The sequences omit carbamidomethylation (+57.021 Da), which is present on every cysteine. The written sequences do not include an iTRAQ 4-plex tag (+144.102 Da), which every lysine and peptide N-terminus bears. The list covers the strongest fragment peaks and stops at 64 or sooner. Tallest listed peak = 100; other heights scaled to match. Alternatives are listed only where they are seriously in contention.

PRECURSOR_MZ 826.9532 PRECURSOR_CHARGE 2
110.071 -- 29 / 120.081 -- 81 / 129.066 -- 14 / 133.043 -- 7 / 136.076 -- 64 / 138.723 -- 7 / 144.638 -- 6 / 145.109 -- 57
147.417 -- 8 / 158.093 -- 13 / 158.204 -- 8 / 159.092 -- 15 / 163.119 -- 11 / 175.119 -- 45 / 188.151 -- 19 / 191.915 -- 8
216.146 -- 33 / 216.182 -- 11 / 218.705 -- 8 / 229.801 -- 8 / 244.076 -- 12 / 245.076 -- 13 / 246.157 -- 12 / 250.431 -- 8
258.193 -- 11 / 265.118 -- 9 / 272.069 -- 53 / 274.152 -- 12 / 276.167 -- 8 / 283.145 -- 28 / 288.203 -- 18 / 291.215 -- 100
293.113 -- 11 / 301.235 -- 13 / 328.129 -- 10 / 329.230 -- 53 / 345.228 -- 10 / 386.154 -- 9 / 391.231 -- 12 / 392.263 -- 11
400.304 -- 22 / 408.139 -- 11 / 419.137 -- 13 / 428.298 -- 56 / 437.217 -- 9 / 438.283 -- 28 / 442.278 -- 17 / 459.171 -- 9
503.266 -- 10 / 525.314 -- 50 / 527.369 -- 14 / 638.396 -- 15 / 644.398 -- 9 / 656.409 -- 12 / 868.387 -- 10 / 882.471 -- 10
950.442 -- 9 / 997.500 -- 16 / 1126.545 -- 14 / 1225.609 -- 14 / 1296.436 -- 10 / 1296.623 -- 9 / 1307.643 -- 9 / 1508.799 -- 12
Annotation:
mz,ion
291.215,y1 +K
438.283,y2 +F
525.314,y3 +S
638.396,y4 +I
882.471,y6 +DE
997.500,y7 +D
1126.545,y8 +E
1225.609,y9 +V
216.146,b1 +A
329.230,b2 +L
428.298,b3 +V
527.369,b4 +V
656.409,b5 +E
1307.643,y10-NH3
188.151,a1
301.235,a2
400.304,a3
245.076,internal ED
459.171,internal VEDD
120.081,imm F
145.109,intact tag
Proposed peptide: ALVVEDDEISFK [99%]
Mods: only the fixed ones; Theoretical neutral mass: 1651.8912 Da; Error: +0.4 ppm; Share of listed intensity explained: 51%; Order not shown by the fragments: D7-E8

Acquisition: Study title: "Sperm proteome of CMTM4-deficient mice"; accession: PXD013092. The analysed material came from Mus musculus. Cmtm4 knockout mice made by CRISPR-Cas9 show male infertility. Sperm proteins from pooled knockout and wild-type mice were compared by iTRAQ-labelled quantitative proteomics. Protease used: trypsin. Analysis was carried out on Q Exactive.